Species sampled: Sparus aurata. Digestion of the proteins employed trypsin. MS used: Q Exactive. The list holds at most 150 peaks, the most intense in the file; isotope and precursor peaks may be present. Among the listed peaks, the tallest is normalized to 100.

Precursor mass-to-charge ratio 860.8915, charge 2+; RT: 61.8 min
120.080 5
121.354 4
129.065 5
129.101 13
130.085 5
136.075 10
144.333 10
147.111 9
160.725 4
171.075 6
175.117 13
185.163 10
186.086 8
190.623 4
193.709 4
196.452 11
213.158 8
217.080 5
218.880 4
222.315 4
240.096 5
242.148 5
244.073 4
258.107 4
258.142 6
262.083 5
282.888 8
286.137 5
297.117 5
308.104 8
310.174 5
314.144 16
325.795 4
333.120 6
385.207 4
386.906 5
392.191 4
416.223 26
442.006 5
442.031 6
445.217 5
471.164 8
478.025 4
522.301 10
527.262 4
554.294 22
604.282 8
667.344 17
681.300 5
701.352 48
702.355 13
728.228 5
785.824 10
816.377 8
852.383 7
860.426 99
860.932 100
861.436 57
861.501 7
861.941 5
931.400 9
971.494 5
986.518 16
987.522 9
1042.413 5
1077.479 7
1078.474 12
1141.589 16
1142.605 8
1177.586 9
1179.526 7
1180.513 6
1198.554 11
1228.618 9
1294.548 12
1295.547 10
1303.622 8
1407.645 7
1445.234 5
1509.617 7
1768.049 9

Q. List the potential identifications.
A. ANQLDTFDDPSTPSGR, firm, 99%

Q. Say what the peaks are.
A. y1 at 175.117; y4 at 416.223; y7 at 701.352; y8 at 816.377; y9 at 931.400; y10 at 1078.474; y11 at 1179.526; y12 at 1294.548; y13 at 1407.645; b2 at 186.086; b3 at 314.144; b3-NH3 at 297.117; precursor-NH3 2+ at 852.383; PST internal at 286.137; imm(F) at 120.080; y7 isotope at 702.355; y12 isotope at 1295.547

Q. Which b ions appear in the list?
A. b2 and b3.

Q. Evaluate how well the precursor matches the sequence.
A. The calculated m/z comes out at 860.8923, for an error of -0.9 ppm.